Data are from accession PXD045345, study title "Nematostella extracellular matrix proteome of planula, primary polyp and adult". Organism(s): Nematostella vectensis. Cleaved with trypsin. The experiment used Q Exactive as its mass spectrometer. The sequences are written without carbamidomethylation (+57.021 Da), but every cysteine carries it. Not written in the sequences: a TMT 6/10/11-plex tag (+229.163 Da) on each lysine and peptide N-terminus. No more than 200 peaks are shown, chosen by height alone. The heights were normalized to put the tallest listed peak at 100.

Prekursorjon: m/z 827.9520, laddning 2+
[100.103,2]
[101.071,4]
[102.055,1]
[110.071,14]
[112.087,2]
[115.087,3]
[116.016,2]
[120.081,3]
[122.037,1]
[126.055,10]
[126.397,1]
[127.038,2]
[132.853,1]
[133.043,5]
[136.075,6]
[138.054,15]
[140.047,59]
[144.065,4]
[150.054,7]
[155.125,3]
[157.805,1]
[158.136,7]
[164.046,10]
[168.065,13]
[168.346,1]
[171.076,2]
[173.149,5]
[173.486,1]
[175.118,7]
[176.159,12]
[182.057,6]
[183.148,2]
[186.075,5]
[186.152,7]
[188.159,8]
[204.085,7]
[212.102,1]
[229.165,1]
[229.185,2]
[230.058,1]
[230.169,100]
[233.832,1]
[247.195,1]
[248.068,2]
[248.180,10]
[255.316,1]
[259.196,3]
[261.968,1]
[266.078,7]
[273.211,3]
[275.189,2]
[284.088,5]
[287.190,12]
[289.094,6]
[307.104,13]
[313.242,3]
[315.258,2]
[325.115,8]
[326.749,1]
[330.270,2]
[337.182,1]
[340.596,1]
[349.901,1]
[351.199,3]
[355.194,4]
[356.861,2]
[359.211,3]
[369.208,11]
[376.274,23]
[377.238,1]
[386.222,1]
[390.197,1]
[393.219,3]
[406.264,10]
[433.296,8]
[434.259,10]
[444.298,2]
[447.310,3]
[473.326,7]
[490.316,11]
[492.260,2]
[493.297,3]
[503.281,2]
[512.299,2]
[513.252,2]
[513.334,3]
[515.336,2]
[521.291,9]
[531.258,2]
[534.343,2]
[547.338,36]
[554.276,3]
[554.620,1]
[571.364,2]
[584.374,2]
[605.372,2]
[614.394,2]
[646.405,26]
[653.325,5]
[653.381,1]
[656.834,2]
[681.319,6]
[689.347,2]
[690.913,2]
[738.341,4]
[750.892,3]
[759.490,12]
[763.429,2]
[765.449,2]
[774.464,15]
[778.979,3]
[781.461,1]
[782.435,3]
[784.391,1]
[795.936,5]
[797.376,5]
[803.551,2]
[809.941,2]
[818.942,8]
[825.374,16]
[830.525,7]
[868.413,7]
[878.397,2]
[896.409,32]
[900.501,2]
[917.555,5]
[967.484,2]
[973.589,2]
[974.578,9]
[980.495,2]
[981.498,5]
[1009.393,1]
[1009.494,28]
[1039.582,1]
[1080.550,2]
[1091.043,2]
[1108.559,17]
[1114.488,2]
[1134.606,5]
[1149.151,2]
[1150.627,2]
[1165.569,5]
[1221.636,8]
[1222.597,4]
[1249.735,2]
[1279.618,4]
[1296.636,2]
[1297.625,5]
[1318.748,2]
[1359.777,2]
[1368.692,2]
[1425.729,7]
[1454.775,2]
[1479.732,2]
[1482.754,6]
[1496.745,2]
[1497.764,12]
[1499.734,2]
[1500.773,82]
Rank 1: GFSCGSAIVGGGK, firm, 99%
Monoisotopic mass: 1653.8914 Da
Matched intensity: 45%
Bond coverage: 12 of 12
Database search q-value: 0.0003
Neutral mass: 1653.889 Da
Residues the ladder does not order: none
Peak annotations:
y1 +K 376.274
y2 +G 433.296
y3 +G 490.316
y4 +G 547.338
y5 +V 646.405
y6 +I 759.490
y7 +A 830.525
y8 +S 917.555
y9 +G 974.578
y10 +C 1134.606
y11 +S 1221.636
y12 +F 1368.692
b1 +G 287.190
b2 +F 434.259
b3 +S 521.291
b4 +C 681.319
b5 +G 738.341
b6 +S 825.374
b7 +A 896.409
b8 +I 1009.494
b9 +V 1108.559
b10 +G 1165.569
b11 +G 1222.597
b12 +G 1279.618
b3-H2O 503.281
b7-H2O 878.397
a1 259.196
a2 406.264
a3 493.297
a4 653.325
a6 797.376
a7 868.413
a8 981.498
prec-H2O²⁺ 818.942
Imm-F 120.081
Imm-C(cam) 133.043
cleaved tag 230.169